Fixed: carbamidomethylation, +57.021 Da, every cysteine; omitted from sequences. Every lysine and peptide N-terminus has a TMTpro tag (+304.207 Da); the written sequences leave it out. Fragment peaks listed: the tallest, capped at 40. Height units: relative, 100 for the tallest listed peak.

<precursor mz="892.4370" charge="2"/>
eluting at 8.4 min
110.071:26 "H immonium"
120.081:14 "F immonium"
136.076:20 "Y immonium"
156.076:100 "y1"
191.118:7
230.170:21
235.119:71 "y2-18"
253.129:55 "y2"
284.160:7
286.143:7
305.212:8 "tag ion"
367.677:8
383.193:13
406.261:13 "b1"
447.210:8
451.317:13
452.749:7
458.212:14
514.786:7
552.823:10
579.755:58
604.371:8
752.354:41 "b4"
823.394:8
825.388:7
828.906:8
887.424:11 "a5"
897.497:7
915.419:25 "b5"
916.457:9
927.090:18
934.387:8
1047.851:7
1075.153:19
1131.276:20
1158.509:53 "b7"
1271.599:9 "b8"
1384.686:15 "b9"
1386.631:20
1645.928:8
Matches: {"TCEGYNEIIFPH": "99%"}
Mods: only the fixed ones
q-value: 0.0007
Taxon: Homo sapiens
Observed mass: 1782.859 Da
Termini: one end was not made by the enzyme
Residues the ladder does not order: C2-G4, N6-E7

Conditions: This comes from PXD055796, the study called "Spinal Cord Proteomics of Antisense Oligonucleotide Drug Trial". The sample derives from Homo sapiens. Experimental condition: run type: fraction series; material: spinal cord tissue; extract: high-pH reversed-phase peptide fraction; fraction: 62. Digested with trypsin. Acquisition: HCD on Orbitrap Astral.